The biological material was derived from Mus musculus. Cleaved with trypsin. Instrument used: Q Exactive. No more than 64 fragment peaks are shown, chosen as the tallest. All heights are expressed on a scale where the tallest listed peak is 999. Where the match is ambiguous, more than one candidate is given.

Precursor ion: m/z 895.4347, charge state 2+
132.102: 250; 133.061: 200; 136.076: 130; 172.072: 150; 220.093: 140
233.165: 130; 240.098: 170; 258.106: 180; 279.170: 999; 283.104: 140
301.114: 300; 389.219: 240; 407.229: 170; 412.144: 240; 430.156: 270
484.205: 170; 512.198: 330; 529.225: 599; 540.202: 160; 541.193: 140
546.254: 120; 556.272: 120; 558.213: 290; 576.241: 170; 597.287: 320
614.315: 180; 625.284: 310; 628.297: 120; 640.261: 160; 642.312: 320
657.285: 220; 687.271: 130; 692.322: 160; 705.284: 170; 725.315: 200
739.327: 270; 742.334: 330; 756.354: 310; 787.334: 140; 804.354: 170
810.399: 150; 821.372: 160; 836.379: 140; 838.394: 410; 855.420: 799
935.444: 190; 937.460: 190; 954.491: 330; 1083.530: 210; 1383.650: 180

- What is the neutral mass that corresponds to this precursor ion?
  Neutral mass: 1788.855 Da; formula: (m/z − 1.00728) × 2.

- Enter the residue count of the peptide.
  Its length is 16 residues.

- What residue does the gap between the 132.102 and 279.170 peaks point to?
  The peaks are 147.068 apart, matching phenylalanine (F) with residue mass 147.068.

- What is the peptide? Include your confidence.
  LGEDNINVVEGNEQFI 99%

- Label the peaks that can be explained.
  132.102: y1
172.072: int GN
279.170: y2
283.104: int EGN-H2O
301.114: int EGN
389.219: y3-H2O
407.229: y3
430.156: int EGNE
512.198: b5-NH3
529.225: b5
614.315: a6
625.284: b6-NH3
642.312: b6
739.327: b7-NH3
756.354: b7
836.379: y7
838.394: b8-NH3
855.420: b8
935.444: y8
937.460: b9-NH3
954.491: b9
1083.530: b10
1383.650: b13

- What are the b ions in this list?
  b5, b6, b7, b8, b9, b10 and b13.

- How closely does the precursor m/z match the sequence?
  Since the calculated m/z is 895.4338, the error works out to +1.0 ppm.